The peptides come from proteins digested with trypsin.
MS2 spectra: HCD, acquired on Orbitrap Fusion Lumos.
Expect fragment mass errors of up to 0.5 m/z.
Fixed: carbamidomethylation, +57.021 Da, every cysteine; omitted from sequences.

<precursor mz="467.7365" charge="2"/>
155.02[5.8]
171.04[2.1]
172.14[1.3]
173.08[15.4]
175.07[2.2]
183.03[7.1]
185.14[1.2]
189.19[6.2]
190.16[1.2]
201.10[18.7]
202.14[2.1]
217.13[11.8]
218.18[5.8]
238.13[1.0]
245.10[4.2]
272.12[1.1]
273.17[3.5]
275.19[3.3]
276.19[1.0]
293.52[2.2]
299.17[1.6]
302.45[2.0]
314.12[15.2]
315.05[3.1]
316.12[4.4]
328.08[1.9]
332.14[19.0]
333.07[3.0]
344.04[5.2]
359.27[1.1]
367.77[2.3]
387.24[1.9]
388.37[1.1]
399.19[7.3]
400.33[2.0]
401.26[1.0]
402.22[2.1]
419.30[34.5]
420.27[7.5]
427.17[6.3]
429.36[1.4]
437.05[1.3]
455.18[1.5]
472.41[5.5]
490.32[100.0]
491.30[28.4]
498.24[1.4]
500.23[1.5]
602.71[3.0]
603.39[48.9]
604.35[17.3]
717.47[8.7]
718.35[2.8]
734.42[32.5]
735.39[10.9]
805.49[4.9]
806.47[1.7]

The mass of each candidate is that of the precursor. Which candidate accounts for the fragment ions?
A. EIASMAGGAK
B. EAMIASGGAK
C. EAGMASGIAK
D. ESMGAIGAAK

The answer is B. In terms of matched b and y ions, the counts are 9 for A, 12 for B, 10 for C and 6 for D.

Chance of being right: 0.99
Marked peaks: 173.08 a2; 183.03 b2-H2O; 201.10 b2; 218.18 y2; 275.19 y3; 314.12 b3-H2O; 332.14 b3 or y4; 367.77 y8++; 402.22 y5-NH3; 419.30 y5; 420.27 y5 isotope; 427.17 b4-H2O; 490.32 y6; 491.30 y6 isotope; 603.39 y7; 604.35 y7 isotope; 717.47 b8; 718.35 b8 isotope; 734.42 y8; 735.39 y8 isotope; 805.49 y9; 806.47 y9 isotope